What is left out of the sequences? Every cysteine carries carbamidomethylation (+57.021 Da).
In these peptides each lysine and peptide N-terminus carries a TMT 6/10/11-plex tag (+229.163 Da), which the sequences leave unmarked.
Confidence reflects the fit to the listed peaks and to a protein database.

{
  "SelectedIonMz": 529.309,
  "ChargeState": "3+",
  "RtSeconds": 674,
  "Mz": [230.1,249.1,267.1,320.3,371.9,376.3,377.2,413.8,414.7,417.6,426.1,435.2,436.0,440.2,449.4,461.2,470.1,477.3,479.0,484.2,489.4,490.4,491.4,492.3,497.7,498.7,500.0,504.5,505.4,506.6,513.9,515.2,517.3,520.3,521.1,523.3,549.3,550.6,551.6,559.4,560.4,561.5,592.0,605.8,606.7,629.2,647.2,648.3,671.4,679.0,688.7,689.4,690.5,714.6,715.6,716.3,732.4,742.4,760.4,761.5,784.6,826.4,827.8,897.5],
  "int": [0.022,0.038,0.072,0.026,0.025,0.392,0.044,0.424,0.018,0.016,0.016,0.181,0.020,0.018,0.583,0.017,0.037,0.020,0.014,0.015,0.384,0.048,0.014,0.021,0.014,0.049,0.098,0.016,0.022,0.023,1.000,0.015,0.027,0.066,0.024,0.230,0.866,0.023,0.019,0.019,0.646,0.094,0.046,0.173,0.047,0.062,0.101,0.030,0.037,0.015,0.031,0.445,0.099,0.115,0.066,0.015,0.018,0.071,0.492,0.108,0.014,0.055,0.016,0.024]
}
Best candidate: LSAAGMHEALK
Reliability: 0.99
Modified residues: only the fixed ones; Molecular formula: C64[13C]8H122N16[15N]2O19S; Theoretical neutral mass: 1584.9063 Da; Share of listed intensity explained: 81%; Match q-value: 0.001; Protein: 5-hydroxytryptamine receptor 7 (HTR7, P34969); Residues: 410-420; Taxon: Homo sapiens
Ions assigned:
- b8^2, 513.9
- b9^2, 549.3
- y3, 560.4
- b7^2, 449.4
- b6, 760.4
- y4, 689.4
- y5^2, 413.8
- y1, 376.3
- y2, 489.4
- parent-H2O^3, 523.3
- b10^2, 605.8
- b6 isotope, 761.5
- y4 isotope, 690.5
- y3 isotope, 561.5
- b6-H2O, 742.4
- b5, 629.2
- y5, 826.4
- y2 isotope, 490.4
- y1 isotope, 377.2
- y4-H2O, 671.4
- b7, 897.5

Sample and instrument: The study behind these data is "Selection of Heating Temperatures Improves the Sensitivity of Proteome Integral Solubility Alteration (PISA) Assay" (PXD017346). The analysed material came from Homo sapiens. The sample: material: cell line lysate. Digest: trypsin. Spectra from Orbitrap Fusion, fragmentation method CID. Fragments were measured at unit resolution, so match them within 0.5 m/z.